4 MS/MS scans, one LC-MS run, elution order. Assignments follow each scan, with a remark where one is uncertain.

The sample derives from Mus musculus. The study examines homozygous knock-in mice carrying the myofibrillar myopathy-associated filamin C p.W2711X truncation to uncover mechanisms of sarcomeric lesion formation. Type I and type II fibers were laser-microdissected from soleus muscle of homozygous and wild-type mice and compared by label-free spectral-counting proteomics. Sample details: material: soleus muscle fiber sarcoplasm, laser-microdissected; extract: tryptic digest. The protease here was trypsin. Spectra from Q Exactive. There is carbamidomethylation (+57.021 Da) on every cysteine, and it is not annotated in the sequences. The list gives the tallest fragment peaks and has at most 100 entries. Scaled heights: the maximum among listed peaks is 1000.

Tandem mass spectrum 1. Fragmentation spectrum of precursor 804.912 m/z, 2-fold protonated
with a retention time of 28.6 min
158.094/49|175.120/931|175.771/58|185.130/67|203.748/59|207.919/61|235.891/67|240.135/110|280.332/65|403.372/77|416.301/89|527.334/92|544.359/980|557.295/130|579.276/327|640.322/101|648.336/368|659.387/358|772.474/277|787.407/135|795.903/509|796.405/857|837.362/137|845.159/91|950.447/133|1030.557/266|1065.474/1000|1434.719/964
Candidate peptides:
1. IAEKDEEIDQLKR + a sodium ion in place of a proton (+21.982 Da) (site open): 90%
Fragment ions: 158.094 -> y1-17, 175.120 -> y1, 185.130 -> b2, 416.301 -> y3, 527.334 -> y4-17, 544.359 -> y4, 579.276 -> b5, 659.387 -> y5, 772.474 -> y6, 795.903 -> parent-18^2, 796.405 -> parent-17^2, 837.362 -> b7, 950.447 -> b8, 1030.557 -> y8, 1065.474 -> b9, 1434.719 -> b12

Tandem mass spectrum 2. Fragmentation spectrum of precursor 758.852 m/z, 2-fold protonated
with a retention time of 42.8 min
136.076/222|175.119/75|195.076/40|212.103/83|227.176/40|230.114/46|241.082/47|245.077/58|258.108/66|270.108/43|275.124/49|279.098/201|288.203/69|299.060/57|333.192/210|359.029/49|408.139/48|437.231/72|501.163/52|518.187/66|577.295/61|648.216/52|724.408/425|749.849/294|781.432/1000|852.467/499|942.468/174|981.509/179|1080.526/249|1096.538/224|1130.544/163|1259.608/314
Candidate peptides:
1. QEYDEAGP[Oxidation]SIVHR: 50%
2. QEYDEAGPSIVH[Oxidation]R: 20%
Localization is not certain.
Fragment ions, assuming the first: 136.076 -> Y immonium, 175.119 -> y1, 230.114 -> a2, 241.082 -> b2-17, 245.077 -> internal DE, 258.108 -> b2, 279.098 -> internal YD, 408.139 -> internal EYD, 518.187 -> b4-18, 648.216 -> b5-17, 724.408 -> y6, 749.849 -> parent-18^2, 781.432 -> y7, 852.467 -> y8, 981.509 -> y9, 1096.538 -> y10, 1259.608 -> y11

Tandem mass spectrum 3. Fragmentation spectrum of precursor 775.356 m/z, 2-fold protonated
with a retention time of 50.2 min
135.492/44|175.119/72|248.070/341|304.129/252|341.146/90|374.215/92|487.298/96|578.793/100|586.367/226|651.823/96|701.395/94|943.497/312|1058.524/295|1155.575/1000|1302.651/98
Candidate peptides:
1. SCFPDQNDVIQAR: 99%
Source protein: Nebulin (Neb, A0A571BF58) | Order not shown by the fragments: S1-C2, Q6-N7, Q11-A12
Fragment ions: 175.119 -> y1, 248.070 -> b2, 341.146 -> internal PDQ, 374.215 -> y3, 487.298 -> y4, 586.367 -> y5, 651.823 -> y11^2, 701.395 -> y6, 943.497 -> y8, 1058.524 -> y9, 1155.575 -> y10, 1302.651 -> y11

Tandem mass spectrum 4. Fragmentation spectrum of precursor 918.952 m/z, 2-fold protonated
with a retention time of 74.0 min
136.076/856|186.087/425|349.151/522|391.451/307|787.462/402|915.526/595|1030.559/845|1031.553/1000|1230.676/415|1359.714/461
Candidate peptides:
1. NAYEESLDQLETLK[Formyl]R: 85%
Order not shown by the fragments: N1-A2, S6-L7, L10-R15
Fragment ions: 136.076 -> Y immonium, 186.087 -> b2, 349.151 -> b3, 787.462 -> y6, 915.526 -> y7, 1030.559 -> y8, 1230.676 -> y10, 1359.714 -> y11